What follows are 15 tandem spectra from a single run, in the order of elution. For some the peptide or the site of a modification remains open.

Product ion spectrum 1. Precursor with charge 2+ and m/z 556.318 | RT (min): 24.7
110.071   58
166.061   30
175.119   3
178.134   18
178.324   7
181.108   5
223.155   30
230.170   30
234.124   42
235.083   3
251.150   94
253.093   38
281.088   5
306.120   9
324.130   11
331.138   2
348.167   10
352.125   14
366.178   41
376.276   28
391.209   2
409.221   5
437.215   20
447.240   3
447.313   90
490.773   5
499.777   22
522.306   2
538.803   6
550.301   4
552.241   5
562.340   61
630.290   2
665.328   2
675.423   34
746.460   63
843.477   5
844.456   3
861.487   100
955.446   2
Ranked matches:
1. LHDALDAK(tmt) [0.99]
Modifications: a TMT 6/10/11-plex tag on K8
Chemical formula: C46[13C]4H83N12[15N]O15
Residues whose order the peaks leave open: none
Assignments:
| m/z | ion |
|---|---|
| 861.487 | y6 |
| 251.150 | b2 |
| 447.313 | y2 |
| 746.460 | y5 |
| 562.340 | y3 |
| 110.071 | Imm-H |
| 366.178 | b3 |
| 253.093 | internal HD |
| 675.423 | y4 |
| 230.170 | cleaved tag |
| 223.155 | a2 |
| 376.276 | y1 |
| 499.777 | y7++ |
| 437.215 | b4 |
| 324.130 | internal HDA |
| 348.167 | b3-H2O |
| 409.221 | a4 |
| 490.773 | y7-H2O++ |
| 843.477 | y6-H2O |
| 550.301 | b5 |
| 844.456 | y6-NH3 |
| 522.306 | a5 |
| 665.328 | b6 |

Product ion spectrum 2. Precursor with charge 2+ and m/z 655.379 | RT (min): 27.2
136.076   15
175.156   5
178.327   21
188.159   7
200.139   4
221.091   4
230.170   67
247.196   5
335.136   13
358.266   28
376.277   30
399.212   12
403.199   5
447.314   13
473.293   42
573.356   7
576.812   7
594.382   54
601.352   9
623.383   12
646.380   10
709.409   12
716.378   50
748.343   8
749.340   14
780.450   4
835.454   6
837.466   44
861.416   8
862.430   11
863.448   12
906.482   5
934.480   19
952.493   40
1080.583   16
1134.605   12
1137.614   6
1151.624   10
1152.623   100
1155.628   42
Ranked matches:
1. K(tmt)DGADFAK(tmt) [0.65]
2. (tmt)-KDGADFAK(tmt) [0.30]
Positional isomers that this scan does not fully resolve.
Assignments for the first candidate:
| m/z | ion |
|---|---|
| 230.170 | cleaved tag |
| 594.382 | y3 |
| 716.378 | b5 |
| 837.466 | y6 |
| 473.293 | b2 |
| 952.493 | y7 |
| 376.277 | y1 |
| 358.266 | y1-H2O |
| 934.480 | b7 |
| 447.314 | y2 |
| 709.409 | y4 |
| 863.448 | b6 |
| 646.380 | parent-H2O++ |
| 601.352 | b4 |
| 573.356 | a4 |
| 835.454 | a6 |
| 780.450 | y5 |

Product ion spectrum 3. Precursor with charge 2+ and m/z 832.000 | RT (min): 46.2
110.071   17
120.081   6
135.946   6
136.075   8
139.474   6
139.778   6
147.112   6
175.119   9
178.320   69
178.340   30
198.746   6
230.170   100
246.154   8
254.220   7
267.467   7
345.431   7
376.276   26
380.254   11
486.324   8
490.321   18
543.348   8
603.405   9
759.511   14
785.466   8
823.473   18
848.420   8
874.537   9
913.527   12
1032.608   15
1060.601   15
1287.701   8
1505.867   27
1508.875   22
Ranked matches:
1. K(tmt)QGLEQFINK(tmt) [0.85]
2. (tmt)-KQGLEQFINK(tmt) [0.10]
Positional isomers that this scan does not fully resolve.
Modifications: a TMT 6/10/11-plex tag on K1 and a TMT 6/10/11-plex tag on K10
Chemical formula: C70[13C]8H129N17[15N]2O20
Residues whose order the peaks leave open: K1-Q2, L4-E5
Assignments for the first candidate:
| m/z | ion |
|---|---|
| 230.170 | cleaved tag |
| 376.276 | y1 |
| 823.473 | parent-NH3++ |
| 490.321 | y2 |
| 1060.601 | b7 |
| 1032.608 | a7 |
| 913.527 | b6 |
| 603.405 | y3 |
| 785.466 | b5 |
| 486.324 | b2 |
| 543.348 | b3 |
| 1287.701 | b9 |
| 120.081 | Imm-F |

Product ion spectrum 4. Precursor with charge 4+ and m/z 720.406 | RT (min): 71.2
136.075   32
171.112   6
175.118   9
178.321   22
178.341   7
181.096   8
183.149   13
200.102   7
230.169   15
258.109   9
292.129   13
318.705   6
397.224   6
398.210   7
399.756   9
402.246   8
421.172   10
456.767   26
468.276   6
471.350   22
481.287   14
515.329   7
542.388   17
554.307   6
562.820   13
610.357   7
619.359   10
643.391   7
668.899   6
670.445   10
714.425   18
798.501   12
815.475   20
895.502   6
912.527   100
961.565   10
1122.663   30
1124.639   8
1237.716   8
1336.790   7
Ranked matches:
1. K(tmt)LAQQYYLVYQEPIPTAQLVQR [0.99]
Modifications: a TMT 6/10/11-plex tag on K1
Chemical formula: C131[13C]4H213N32[15N]O36
Residues whose order the peaks leave open: K1-L2, Y10-E12, P13-I14, V20-Q21
Assignments:
| m/z | ion |
|---|---|
| 912.527 | y8 |
| 136.075 | Imm-Y |
| 1122.663 | y10 |
| 456.767 | y8++ |
| 471.350 | b2 |
| 815.475 | y7 |
| 714.425 | y6 |
| 542.388 | b3 |
| 230.169 | cleaved tag |
| 481.287 | b6++ |
| 562.820 | b7++ |
| 292.129 | internal QY |
| 798.501 | b5 |
| 619.359 | b8++ |
| 421.172 | internal YQE |
| 670.445 | b4 |
| 961.565 | b6 |
| 399.756 | b5++ |
| 175.118 | y1 |
| 258.109 | internal QE |
| 1237.716 | b8 |
| 402.246 | y3 |
| 1124.639 | b7 |
| 610.357 | b8-H2O++ |
| 1336.790 | b9 |
| 200.102 | internal AQ |
| 643.391 | y5 |
| 515.329 | y4 |
| 895.502 | y8-NH3 |
| 668.899 | b9++ |
| 554.307 | b7-NH3++ |

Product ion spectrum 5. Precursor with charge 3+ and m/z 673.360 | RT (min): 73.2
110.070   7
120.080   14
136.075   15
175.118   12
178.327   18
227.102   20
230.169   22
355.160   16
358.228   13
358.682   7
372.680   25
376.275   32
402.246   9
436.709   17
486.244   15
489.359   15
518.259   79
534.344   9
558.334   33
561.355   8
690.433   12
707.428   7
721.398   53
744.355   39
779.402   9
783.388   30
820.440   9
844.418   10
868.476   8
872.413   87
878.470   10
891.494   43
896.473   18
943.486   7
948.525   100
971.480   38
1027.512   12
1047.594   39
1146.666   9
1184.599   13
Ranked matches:
1. (tmt)-QC(cam)PEQVVGGIYGVLNR [0.99]
Modifications: a TMT 6/10/11-plex tag on the N-terminus and carbamidomethylation on C2
Chemical formula: C85[13C]4H145N24[15N]O26S
Termini: one end was not made by the enzyme
Residues whose order the peaks leave open: P3-E4, G12-V13, L14-N15
Assignments:
| m/z | ion |
|---|---|
| 948.525 | y9 |
| 872.413 | b5 |
| 518.259 | b2 |
| 721.398 | y6 |
| 1047.594 | y10 |
| 744.355 | b4 |
| 971.480 | b6 |
| 558.334 | y5 |
| 230.169 | cleaved tag |
| 227.102 | internal PE |
| 355.160 | internal PEQ |
| 136.075 | Imm-Y |
| 358.228 | b1 |
| 1184.599 | b9 |
| 175.118 | y1 |
| 844.418 | a5 |
| 402.246 | y3 |
| 1146.666 | y11 |
| 943.486 | a6 |

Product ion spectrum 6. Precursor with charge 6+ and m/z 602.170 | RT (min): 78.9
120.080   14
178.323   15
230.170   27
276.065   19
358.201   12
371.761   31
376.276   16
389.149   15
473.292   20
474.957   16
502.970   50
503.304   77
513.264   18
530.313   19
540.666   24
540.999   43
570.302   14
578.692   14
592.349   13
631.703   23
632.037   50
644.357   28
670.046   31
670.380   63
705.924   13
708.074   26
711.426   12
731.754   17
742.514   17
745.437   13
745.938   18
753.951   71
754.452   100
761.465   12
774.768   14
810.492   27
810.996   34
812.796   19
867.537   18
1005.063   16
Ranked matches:
1. K(tmt)DGNASGTTLLEALDC(cam)ILPPTRPTDK(tmt)PLR [0.70]
2. (tmt)-KDGNASGTTLLEALDC(cam)ILPPTRPTDK(tmt)PLR [0.20]
Positional isomers that this scan does not fully resolve.
Assignments for the first candidate:
| m/z | ion |
|---|---|
| 754.452 | y11++ isotope |
| 503.304 | y11+++ isotope |
| 753.951 | y11++ |
| 670.380 | y15+++ isotope |
| 632.037 | y14+++ isotope |
| 502.970 | y11+++ |
| 540.999 | y12+++ isotope |
| 810.996 | y12++ isotope |
| 670.046 | y15+++ |
| 371.761 | y4++ |
| 644.357 | b4 |
| 810.492 | y12++ |
| 230.170 | cleaved tag |
| 540.666 | y12+++ |
| 631.703 | y14+++ |
| 473.292 | b2 |
| 530.313 | b3 |
| 745.938 | y11-NH3++ isotope |
| 742.514 | y4 |
| 389.149 | internal LDC(cam) |
| 745.437 | y11-NH3++ |
| 358.201 | b5++ |

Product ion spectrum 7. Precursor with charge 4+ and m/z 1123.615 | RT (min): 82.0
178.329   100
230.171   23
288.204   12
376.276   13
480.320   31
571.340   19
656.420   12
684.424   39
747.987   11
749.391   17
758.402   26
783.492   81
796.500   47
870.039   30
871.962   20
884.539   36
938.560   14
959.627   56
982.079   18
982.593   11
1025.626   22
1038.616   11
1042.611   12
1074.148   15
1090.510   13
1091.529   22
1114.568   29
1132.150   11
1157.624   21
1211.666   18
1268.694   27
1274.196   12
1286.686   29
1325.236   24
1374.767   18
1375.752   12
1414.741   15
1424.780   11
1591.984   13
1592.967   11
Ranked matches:
1. (tmt)-AVGNIVTGTDEQTQVVLNC(cam)DALSHFPALLTHPK(tmt)EK(tmt) at M+1 [0.99]
Modifications: a TMT 6/10/11-plex tag on the N-terminus, carbamidomethylation on C19, a TMT 6/10/11-plex tag on K33 and a TMT 6/10/11-plex tag on K35
Chemical formula: C190[13C]12H328N49[15N]3O60S
Residues whose order the peaks leave open: A1-N4, G8-T9, T13-V15, C19-D20, P26-H31, P32-E34
Assignments:
| m/z | ion |
|---|---|
| 783.492 | b6 |
| 959.627 | y4 |
| 796.500 | y10++ |
| 684.424 | b5 |
| 884.539 | b7 |
| 480.320 | y4++ |
| 870.039 | y11++ |
| 1286.686 | b11 |
| 1268.694 | y18++ |
| 1325.236 | y19++ |
| 230.171 | cleaved tag |
| 1157.624 | b10 |
| 571.340 | b4 |
| 982.079 | y13++ |
| 1211.666 | y17++ |
| 1374.767 | y20++ |
| 1414.741 | b12 |
| 1074.148 | y15++ |
| 938.560 | y12++ |
| 376.276 | y1 |
| 1591.984 | y10 |
| 1042.611 | b9 |
| 1038.616 | y14++ |

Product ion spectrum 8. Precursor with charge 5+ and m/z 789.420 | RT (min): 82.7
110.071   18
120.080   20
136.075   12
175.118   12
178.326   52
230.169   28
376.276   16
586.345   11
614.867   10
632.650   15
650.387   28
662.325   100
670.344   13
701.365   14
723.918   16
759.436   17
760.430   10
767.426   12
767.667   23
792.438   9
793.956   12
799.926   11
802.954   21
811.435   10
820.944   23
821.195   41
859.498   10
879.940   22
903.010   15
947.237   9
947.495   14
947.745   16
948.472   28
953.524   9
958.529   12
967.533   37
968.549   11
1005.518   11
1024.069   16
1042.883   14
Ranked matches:
1. (tmt)-QLDDLK(tmt)GAFASLSELHC(cam)DK(tmt)LHVDPENFR at M+1 [0.99]
Modifications: a TMT 6/10/11-plex tag on the N-terminus, a TMT 6/10/11-plex tag on K6, carbamidomethylation on C17 and a TMT 6/10/11-plex tag on K19
Chemical formula: C166[13C]12H280N43[15N]3O52S
Residues whose order the peaks leave open: Q1-D3, L5-G7, D18-D23, P24-F27
Assignments:
| m/z | ion |
|---|---|
| 662.325 | y5 |
| 967.533 | b14++ |
| 948.472 | y13++ |
| 650.387 | b8++ |
| 230.169 | cleaved tag |
| 879.940 | y12++ |
| 802.954 | b11++ |
| 120.080 | Imm-F |
| 110.071 | Imm-H |
| 759.436 | b10++ |
| 723.918 | b9++ |
| 1024.069 | b15++ |
| 632.650 | y13+++ |
| 903.010 | b13++ |
| 701.365 | b4 |
| 670.344 | y14+++ |
| 958.529 | b14-H2O++ |
| 793.956 | b11-H2O++ |
| 175.118 | y1 |
| 586.345 | b3 |
| 799.926 | y11++ |
| 614.867 | b7++ |
| 859.498 | b12++ |

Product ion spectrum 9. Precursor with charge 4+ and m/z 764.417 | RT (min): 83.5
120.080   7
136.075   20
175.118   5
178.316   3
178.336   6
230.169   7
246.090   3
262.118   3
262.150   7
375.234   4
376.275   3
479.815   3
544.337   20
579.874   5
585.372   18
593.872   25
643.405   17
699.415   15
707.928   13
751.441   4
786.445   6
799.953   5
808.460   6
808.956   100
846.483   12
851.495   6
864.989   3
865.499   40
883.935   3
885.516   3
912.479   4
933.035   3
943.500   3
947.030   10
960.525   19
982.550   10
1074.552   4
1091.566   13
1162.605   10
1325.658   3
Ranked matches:
1. (tmt)-KK(tmt)GWEVVESDLYAMNFNPIISR [0.65]
2. K(tmt)K(tmt)GWEVVESDLYAMNFNPIISR [0.30]
Positional isomers that this scan does not fully resolve.
Assignments for the first candidate:
| m/z | ion |
|---|---|
| 808.956 | b10++ |
| 865.499 | b11++ |
| 593.872 | b6++ |
| 136.075 | Imm-Y |
| 544.337 | b5++ |
| 960.525 | y8 |
| 585.372 | y5 |
| 643.405 | b7++ |
| 699.415 | y6 |
| 1091.566 | y9 |
| 707.928 | b8++ |
| 846.483 | y7 |
| 947.030 | b12++ |
| 1162.605 | y10 |
| 982.550 | b13++ |
| 262.150 | y2 |
| 120.080 | Imm-F |
| 230.169 | cleaved tag |
| 799.953 | b10-H2O++ |
| 175.118 | y1 |
| 751.441 | b9++ |
| 375.234 | y3 |
| 943.500 | y8-NH3 |
| 1325.658 | y11 |
| 479.815 | b4++ |
| 262.118 | internal NF |
| 246.090 | internal MN |

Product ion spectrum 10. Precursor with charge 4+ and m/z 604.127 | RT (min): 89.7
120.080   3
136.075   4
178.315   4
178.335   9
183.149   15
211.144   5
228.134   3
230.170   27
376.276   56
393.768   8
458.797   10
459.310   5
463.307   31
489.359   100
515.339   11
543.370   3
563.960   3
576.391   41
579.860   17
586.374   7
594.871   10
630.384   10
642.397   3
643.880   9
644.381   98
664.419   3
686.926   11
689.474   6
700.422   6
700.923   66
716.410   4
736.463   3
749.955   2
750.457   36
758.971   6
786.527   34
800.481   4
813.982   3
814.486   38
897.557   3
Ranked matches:
1. (tmt)-K(lac)K(tmt)ELEEIVQPIISK(tmt) [0.60]
2. other [0.40]
Assignments:
| m/z | ion |
|---|---|
| 644.381 | b6++ |
| 700.923 | b7++ |
| 376.276 | y1 |
| 576.391 | y3 |
| 814.486 | b9++ |
| 750.457 | b8++ |
| 786.527 | y5 |
| 463.307 | y2 |
| 230.170 | cleaved tag |
| 579.860 | b5++ |
| 183.149 | internal PI-CO |
| 515.339 | b4++ |
| 458.797 | b3++ |
| 393.768 | y5++ |
| 689.474 | y4 |
| 211.144 | internal PI |
| 897.557 | y6-NH3 |
| 813.982 | y12++ |
| 228.134 | internal VQ |

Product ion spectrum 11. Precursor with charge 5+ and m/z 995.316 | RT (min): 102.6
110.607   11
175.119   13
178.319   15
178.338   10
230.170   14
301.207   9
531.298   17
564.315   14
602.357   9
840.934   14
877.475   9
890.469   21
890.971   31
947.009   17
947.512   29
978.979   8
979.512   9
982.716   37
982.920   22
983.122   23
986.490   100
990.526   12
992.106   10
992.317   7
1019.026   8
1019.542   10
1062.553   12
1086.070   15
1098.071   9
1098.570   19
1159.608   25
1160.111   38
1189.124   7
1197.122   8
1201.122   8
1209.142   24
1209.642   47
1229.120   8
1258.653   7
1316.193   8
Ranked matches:
1. (tmt)-SVDYPC(cam)LLRPSYVLSGSAM(ox)NVVFSEDEMK(tmt)K(tmt)FLEEATR at M+1 [0.80]
2. other [0.20]
Assignments:
| m/z | ion |
|---|---|
| 1209.642 | y16++ isotope |
| 1160.111 | y15++ isotope |
| 890.971 | b13++ isotope |
| 947.512 | b14++ isotope |
| 1159.608 | y15++ |
| 1209.142 | y16++ |
| 890.469 | b13++ |
| 1098.570 | b18++ isotope |
| 531.298 | b3 |
| 947.009 | b14++ |
| 1086.070 | y14++ |
| 230.170 | cleaved tag |
| 840.934 | b12++ |
| 175.119 | y1 |
| 990.526 | b15++ |
| 1062.553 | b17++ |
| 877.475 | y18+++ |
| 1098.071 | b18++ |

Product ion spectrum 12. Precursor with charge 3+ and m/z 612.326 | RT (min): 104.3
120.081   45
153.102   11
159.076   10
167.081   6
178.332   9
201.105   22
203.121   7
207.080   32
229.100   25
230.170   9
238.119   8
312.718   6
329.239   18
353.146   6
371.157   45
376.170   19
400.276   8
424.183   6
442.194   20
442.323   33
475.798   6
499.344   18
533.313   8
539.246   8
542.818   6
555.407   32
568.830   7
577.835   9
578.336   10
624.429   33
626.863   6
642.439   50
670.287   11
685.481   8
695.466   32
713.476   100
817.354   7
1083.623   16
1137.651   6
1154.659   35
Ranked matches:
1. (tmt)-VIISAPSADAPMFVMG [0.99]
Modifications: a TMT 6/10/11-plex tag on the N-terminus
Chemical formula: C80[13C]4H136N17[15N]O23S2
Termini: one end was not made by the enzyme
Residues whose order the peaks leave open: P6-D9, P11-V14, M15-G16
Assignments:
| m/z | ion |
|---|---|
| 713.476 | b5 |
| 642.439 | b4 |
| 120.081 | Imm-F |
| 371.157 | internal PSAD |
| 1154.659 | b10 |
| 624.429 | b4-H2O |
| 442.323 | b2 |
| 695.466 | b5-H2O |
| 207.080 | y2 |
| 555.407 | b3 |
| 229.100 | internal PM |
| 201.105 | internal PM-CO |
| 442.194 | internal PSADA |
| 376.170 | internal PMF |
| 329.239 | b1 |
| 1083.623 | b9 |
| 159.076 | internal SA |
| 230.170 | cleaved tag |
| 539.246 | internal PSADAP |
| 685.481 | a5 |

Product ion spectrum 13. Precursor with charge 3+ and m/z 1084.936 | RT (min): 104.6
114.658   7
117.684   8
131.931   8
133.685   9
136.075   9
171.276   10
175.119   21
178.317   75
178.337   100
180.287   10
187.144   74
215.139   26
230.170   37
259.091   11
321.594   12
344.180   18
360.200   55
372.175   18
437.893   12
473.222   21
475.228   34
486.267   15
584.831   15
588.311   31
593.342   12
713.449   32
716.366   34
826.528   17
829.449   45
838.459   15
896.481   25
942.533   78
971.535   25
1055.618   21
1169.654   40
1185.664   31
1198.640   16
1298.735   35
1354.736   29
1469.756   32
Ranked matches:
1. TIEELQNK(tmt)ILTATVDNANILLQIDNAR [0.99]
Modifications: a TMT 6/10/11-plex tag on K8
Chemical formula: C138[13C]4H243N38[15N]O47
Residues whose order the peaks leave open: T1-I2, L5-K8, L10-V14, N16-A17, N25-A26
Assignments:
| m/z | ion |
|---|---|
| 942.533 | y8 |
| 187.144 | a2 |
| 360.200 | y3 |
| 829.449 | y7 |
| 1169.654 | y10 |
| 230.170 | cleaved tag |
| 1298.735 | b9 |
| 475.228 | y4 |
| 716.366 | y6 |
| 1469.756 | y13 |
| 713.449 | internal LQNK(tmt) |
| 1185.664 | b8 |
| 588.311 | y5 |
| 1354.736 | y12 |
| 215.139 | b2 |
| 175.119 | y1 |
| 473.222 | b4 |
| 1055.618 | y9 |
| 344.180 | b3 |
| 372.175 | internal IEE |
| 584.831 | b8-NH3++ |
| 593.342 | b8++ |
| 259.091 | internal EE |

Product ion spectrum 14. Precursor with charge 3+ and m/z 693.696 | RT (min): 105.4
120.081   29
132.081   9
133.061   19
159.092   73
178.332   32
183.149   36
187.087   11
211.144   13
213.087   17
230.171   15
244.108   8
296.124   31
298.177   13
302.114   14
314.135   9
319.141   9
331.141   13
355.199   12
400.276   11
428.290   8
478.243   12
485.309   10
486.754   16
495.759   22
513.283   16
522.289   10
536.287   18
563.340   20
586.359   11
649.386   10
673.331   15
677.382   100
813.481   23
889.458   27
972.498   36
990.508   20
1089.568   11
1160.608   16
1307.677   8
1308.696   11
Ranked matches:
1. (tmt)-IGYNPDTVAFVPISGWN [0.99]
Modifications: a TMT 6/10/11-plex tag on the N-terminus
Chemical formula: C95[13C]4H144N21[15N]O27
Termini: one end was not made by the enzyme
Residues whose order the peaks leave open: I1-G2, P5-D6, P12-G15
Assignments:
| m/z | ion |
|---|---|
| 677.382 | b4 |
| 159.092 | Imm-W |
| 183.149 | internal PI-CO |
| 972.498 | b7-H2O |
| 296.124 | internal PDT-H2O |
| 120.081 | Imm-F |
| 889.458 | b6 |
| 563.340 | b3 |
| 990.508 | b7 |
| 133.061 | y1 |
| 213.087 | internal PD |
| 1160.608 | b9 |
| 230.171 | cleaved tag |
| 673.331 | y6 |
| 302.114 | y2-NH3 |
| 211.144 | internal PI |
| 298.177 | internal PIS |
| 331.141 | internal SGW |
| 355.199 | internal PISG |
| 400.276 | b2 |
| 1089.568 | b8 |
| 649.386 | a4 |
| 314.135 | internal PDT |
| 319.141 | y2 |
| 244.108 | internal GW |
| 1307.677 | b10 |

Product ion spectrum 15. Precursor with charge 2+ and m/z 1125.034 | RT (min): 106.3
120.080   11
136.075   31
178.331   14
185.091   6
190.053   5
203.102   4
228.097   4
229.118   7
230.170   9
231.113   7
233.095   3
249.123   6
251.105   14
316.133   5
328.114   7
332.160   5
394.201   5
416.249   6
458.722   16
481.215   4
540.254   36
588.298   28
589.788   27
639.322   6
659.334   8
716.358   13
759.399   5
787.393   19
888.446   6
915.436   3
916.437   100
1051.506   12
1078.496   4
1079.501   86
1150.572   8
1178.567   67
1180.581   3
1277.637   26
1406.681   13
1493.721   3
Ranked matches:
1. (tmt)-WGDAGAEYVVESTGVFTTM [0.99]
Modifications: a TMT 6/10/11-plex tag on the N-terminus
Chemical formula: C98[13C]4H150N21[15N]O33S
Termini: one end was not made by the enzyme
Residues whose order the peaks leave open: G2-D3, T13-T17, T18-M19
Assignments:
| m/z | ion |
|---|---|
| 916.437 | b7 |
| 1079.501 | b8 |
| 1178.567 | b9 |
| 136.075 | Imm-Y |
| 588.298 | b3 |
| 1277.637 | b10 |
| 787.393 | b6 |
| 251.105 | y2 |
| 1406.681 | b11 |
| 716.358 | b5 |
| 1051.506 | a8 |
| 120.080 | Imm-F |
| 230.170 | cleaved tag |
| 659.334 | b4 |
| 1150.572 | a9 |
| 229.118 | internal VE |
| 231.113 | internal FT-H2O |
| 416.249 | b1 |
| 185.091 | internal TT-H2O |
| 888.446 | a7 |
| 249.123 | internal FT |
| 759.399 | a6 |
| 203.102 | internal TT |
| 481.215 | y4-H2O |
| 1493.721 | b12 |
| 233.095 | y2-H2O |

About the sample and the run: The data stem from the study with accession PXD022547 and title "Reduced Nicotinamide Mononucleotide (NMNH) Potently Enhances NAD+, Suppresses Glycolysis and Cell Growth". Sample origin: Homo sapiens. Enzymatic digestion was performed using trypsin. Instrument: Orbitrap Fusion Lumos (fragmentation by HCD).